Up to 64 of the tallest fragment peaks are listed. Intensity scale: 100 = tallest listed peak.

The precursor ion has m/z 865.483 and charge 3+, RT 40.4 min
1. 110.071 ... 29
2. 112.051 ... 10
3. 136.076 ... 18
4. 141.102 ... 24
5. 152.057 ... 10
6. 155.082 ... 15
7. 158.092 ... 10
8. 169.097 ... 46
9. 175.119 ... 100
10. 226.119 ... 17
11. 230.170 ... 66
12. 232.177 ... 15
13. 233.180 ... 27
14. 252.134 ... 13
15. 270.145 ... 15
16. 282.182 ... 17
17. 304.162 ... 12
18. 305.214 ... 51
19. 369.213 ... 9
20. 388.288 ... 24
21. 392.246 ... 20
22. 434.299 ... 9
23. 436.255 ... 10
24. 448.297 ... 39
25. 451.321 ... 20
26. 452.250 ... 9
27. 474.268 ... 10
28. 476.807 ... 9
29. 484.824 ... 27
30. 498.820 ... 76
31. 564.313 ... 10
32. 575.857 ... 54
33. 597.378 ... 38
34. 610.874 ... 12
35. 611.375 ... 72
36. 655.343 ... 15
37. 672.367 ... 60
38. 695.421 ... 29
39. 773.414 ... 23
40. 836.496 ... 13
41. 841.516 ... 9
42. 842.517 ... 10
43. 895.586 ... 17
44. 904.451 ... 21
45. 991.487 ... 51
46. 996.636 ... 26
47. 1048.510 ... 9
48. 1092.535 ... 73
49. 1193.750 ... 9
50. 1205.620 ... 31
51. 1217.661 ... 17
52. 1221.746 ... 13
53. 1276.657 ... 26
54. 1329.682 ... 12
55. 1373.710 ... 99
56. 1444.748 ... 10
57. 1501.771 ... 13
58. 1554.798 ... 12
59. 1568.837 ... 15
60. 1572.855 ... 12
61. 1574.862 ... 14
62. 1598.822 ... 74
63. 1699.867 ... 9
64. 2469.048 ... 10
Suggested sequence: [+304.2071]-SK[+304.2071]ATPGAPALTSMTPTAVER
Assignment confidence: firm
Mods: a TMTpro tag on the N-terminus and a TMTpro tag on K2; Chemical formula: C100[13C]14H194N26[15N]4O35S; Calculated monoisotopic mass: 2593.4395 Da; Intensity explained: 72%
Assignments: 175.119 (y1+); 1373.710 (y13+); 498.820 (b4++); 1598.822 (y16+); 1092.535 (y10+); 611.375 (b7++); 672.367 (y6+); 575.857 (b6++); 305.214 (whole tag); 991.487 (y9+); 169.097 (int. AP); 448.297 (b3++); 1205.620 (y11+); 695.421 (b9++); 996.636 (b4+); 1276.657 (y12+); 141.102 (int. AP-CO); 773.414 (y7+); 904.451 (y8+); 392.246 (b1+); 895.586 (b3+); 282.182 (int. PAL); 226.119 (int. PGA); 655.343 (y6-NH3+); 155.082 (int. PG); 270.145 (int. ATP); 1221.746 (b7+); 1501.771 (y15+); 252.134 (int. ATP-H2O); 304.162 (y2+); 158.092 (y1-NH3+); 474.268 (y4+); 1444.748 (y14+); 1193.750 (a7+); 1699.867 (y17+); 369.213 (int. PTAV)

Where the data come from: Organism of origin: Homo sapiens. Sample conditions: strain: LNCaP; material: nuclear lysate. Protein cleavage by trypsin. Fragment spectra were generated by HCD and measured on Orbitrap Exploris 480.